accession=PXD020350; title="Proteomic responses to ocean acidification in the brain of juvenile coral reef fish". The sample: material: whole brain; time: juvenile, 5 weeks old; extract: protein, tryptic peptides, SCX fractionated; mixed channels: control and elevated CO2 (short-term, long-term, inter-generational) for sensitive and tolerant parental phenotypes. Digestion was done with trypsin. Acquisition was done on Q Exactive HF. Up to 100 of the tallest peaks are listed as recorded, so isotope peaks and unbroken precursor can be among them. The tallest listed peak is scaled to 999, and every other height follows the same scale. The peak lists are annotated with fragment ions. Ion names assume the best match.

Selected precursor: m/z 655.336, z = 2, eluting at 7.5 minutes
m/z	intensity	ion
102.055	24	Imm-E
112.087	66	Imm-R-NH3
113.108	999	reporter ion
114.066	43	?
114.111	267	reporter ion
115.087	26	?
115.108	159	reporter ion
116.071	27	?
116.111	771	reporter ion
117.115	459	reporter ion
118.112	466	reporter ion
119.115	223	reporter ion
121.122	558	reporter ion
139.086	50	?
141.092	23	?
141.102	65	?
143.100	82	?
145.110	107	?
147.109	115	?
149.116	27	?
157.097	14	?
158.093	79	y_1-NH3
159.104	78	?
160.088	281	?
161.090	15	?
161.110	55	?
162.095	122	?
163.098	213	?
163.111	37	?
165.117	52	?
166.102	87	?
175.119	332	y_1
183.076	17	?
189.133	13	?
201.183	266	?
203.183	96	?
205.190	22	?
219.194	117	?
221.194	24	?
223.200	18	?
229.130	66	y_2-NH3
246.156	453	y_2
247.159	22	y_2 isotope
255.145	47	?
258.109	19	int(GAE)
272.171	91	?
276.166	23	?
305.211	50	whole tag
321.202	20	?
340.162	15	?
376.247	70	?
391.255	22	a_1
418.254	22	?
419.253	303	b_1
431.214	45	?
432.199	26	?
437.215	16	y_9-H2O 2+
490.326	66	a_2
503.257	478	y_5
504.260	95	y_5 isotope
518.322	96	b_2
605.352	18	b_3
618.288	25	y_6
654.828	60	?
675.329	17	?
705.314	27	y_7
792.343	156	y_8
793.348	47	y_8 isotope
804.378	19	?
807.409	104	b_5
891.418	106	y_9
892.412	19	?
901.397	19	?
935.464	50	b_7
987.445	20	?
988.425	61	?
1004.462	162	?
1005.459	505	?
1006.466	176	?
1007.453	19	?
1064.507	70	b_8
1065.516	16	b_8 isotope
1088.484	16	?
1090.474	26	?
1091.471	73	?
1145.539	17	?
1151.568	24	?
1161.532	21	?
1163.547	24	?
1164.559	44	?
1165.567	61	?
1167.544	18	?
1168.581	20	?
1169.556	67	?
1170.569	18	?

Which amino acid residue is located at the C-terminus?
R = arginine.

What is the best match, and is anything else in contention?
(itraq8)-NVSSDGAEAR
Confidence in the match: 0.99
Also possible: none in contention

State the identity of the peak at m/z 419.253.
m/z 419.253 is identified as b_1, representing the first residue (N), charge 1+.